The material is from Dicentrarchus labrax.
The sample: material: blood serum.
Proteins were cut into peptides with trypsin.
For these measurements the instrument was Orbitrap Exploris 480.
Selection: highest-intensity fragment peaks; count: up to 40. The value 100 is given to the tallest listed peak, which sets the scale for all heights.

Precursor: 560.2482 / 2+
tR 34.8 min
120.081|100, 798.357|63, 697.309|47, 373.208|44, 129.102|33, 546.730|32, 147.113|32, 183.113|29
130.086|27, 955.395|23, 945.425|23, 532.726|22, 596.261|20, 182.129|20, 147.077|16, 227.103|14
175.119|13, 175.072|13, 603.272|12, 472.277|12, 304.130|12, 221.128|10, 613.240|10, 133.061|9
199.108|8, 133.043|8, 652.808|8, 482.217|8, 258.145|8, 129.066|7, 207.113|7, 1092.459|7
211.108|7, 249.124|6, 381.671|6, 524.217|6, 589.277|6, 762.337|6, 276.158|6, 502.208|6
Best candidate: SSFTTNC(cam)FR, high
Mods: carbamidomethylation on C7 | Formula: C47H70N14O16S | Share of listed intensity explained: 45% | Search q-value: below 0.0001 | From protein: Macrophage stimulating 1 (mst1, A0A8P4K5J9) | Observed mass: 1118.482 Da | Order taken from the database: C7-F8
What each peak is:
175.119,y1
482.217,y3
596.261,y4
697.309,y5
798.357,y6
945.425,y7
175.072,b2
304.130,b3-H2O
147.077,a2
221.128,FT-CO internal
249.124,FT internal
120.081,F immonium
133.043,C(cam) immonium